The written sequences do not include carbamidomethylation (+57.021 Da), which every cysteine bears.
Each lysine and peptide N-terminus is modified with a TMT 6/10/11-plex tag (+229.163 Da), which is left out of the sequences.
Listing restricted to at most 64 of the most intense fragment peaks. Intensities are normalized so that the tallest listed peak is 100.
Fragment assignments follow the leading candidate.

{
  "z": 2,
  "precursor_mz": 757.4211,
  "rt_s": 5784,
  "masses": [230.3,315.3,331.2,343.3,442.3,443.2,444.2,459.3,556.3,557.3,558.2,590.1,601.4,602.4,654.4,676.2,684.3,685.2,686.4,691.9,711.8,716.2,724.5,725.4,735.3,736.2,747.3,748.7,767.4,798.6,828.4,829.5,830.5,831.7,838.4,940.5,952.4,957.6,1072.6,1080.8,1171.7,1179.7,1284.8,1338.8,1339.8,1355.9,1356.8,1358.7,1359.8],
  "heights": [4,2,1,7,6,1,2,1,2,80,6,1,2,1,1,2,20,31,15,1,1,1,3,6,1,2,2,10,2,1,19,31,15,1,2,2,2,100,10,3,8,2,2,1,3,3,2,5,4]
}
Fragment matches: y(8) 957.6 | y(9) 1072.6 | y(10) 1171.7 | b(1) 343.3 | b(2) 442.3 | b(3) 557.3 | b(4) 654.4 | b(8) 1080.8 | b(9) 1179.7 | b(10) 1339.8 | a(1) 315.3 | p-H2O++ 748.7 | b(2) 13C 443.2 | b(3) 13C 558.2
First choice: LVDPLANQVCR
Confidence: confident, 99%
Modified residues: only the fixed ones
Chemical formula: C62[13C]4H113N18[15N]O19S
Monoisotopic mass: 1512.8285 Da
Precursor error: -0.6 ppm
Cleavages seen: 7 of 10
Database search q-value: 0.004
Precursor neutral mass: 1512.828 Da
Termini: one end was not made by the enzyme
Stretches of unproven order: L5-Q8

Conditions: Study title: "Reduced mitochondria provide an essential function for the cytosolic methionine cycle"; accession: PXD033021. Sample from Paratrimastix pyriformis. The peptides come from proteins digested with trypsin. MS instrument: Orbitrap Fusion | fragmentation: CID. MS2 resolution: low (0.5 m/z tolerance).